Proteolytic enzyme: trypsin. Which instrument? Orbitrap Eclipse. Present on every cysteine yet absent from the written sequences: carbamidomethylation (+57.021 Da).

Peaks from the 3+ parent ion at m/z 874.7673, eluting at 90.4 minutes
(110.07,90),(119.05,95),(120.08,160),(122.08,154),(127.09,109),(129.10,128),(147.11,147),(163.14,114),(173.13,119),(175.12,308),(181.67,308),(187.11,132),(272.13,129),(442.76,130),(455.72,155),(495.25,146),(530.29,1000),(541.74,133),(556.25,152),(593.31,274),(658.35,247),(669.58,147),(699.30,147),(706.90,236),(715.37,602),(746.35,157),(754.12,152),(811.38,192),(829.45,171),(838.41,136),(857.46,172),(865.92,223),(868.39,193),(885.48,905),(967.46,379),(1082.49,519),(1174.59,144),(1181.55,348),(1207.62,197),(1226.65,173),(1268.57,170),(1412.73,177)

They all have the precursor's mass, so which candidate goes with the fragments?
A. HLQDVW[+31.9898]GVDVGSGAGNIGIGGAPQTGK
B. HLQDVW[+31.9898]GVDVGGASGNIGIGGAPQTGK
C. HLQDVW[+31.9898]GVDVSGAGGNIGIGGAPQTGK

The answer is C. Matched b and y ions: 12 for A, 12 for B and 14 for C.

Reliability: high
Peak annotations: 110.07 H immonium | 129.10 y1-H2O | 147.11 y1 | 187.11 y2-NH3 | 530.29 y5 | 541.74 b9++ | 593.31 b5 | 658.35 y7 | 715.37 y8 | 811.38 b6 | 868.39 b7 | 885.48 y10 | 967.46 b8 | 1082.49 b9 | 1181.55 b10 | 1226.65 y14 | 1268.57 b11